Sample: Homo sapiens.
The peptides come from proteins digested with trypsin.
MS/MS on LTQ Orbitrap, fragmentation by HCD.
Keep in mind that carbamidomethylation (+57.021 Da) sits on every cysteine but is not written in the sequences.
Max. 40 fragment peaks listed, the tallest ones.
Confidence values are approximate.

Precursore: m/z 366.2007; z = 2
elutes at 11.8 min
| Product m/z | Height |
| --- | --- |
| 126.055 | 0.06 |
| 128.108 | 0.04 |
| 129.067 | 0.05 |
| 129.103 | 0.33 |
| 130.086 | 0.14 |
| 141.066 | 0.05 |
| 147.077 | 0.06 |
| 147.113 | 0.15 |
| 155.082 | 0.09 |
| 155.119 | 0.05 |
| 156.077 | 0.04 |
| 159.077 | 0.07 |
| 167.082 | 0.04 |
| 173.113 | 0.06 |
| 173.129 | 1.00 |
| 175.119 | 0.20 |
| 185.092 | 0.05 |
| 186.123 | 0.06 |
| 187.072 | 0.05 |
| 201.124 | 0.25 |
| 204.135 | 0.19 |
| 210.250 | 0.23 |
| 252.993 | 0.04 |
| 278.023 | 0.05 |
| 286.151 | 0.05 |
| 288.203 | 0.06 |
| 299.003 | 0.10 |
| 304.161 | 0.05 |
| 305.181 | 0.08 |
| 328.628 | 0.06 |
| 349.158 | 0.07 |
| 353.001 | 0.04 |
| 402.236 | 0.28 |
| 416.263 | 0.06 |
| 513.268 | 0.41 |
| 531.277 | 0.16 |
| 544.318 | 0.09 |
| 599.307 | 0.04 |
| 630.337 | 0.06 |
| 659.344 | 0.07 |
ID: TVEPTGK 99%
Modifications: none; Calculated mass: 730.3861 Da; Bonds covered: 6 of 6; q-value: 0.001; From protein: RNA-binding protein RO60 (RO60, P10155); Taxon: Homo sapiens; Order taken from the database: none
Fragment assignments:
- 129.103: y1-H2O
- 130.086: y1-NH3
- 141.066: int(TG-H2O)
- 147.113: y1
- 159.077: int(TG)
- 173.129: a2
- 186.123: y2-H2O
- 201.124: b2
- 204.135: y2
- 305.181: y3
- 402.236: y4
- 513.268: y5-H2O
- 531.277: y5
- 630.337: y6